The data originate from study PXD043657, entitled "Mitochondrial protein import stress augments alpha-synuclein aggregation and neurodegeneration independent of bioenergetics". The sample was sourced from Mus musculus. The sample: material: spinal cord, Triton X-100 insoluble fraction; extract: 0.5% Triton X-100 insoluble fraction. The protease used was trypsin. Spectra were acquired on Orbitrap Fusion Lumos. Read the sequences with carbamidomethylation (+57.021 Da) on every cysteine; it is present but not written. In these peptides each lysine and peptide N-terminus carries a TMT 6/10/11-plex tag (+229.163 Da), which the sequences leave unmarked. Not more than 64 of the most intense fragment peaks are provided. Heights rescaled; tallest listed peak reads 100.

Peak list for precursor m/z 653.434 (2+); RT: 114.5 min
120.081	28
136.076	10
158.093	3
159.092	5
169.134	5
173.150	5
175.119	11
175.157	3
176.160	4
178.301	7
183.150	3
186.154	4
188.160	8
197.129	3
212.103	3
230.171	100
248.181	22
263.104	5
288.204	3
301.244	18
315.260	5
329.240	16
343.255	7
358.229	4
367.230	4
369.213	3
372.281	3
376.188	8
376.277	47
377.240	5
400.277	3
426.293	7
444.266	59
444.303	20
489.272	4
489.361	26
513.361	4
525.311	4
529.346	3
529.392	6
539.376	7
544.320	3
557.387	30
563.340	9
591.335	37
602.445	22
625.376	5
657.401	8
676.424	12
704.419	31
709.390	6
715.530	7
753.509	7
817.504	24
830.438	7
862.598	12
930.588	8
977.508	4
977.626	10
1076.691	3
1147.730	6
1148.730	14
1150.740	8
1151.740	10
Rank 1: VDFILLK
Reliability: likely, 65%
Not ruled out: VDFIIIK (long shot, 30%)
Leucine and isoleucine cannot be told apart here.
Fragment assignments, assuming the first: 230.17 [intact tag]; 444.27 [b2]; 376.28 [y1]; 591.34 [b3]; 704.42 [b4]; 120.08 [imm. F]; 489.36 [y2]; 817.50 [b5]; 602.45 [y3]; 301.24 [a1]; 329.24 [b1]; 676.42 [a4]; 862.60 [y5]; 977.63 [y6]; 563.34 [a3]; 930.59 [b6]; 376.19 [int(DFI)]; 715.53 [y4]; 263.10 [int(DF)]; 489.27 [int(DFIL)]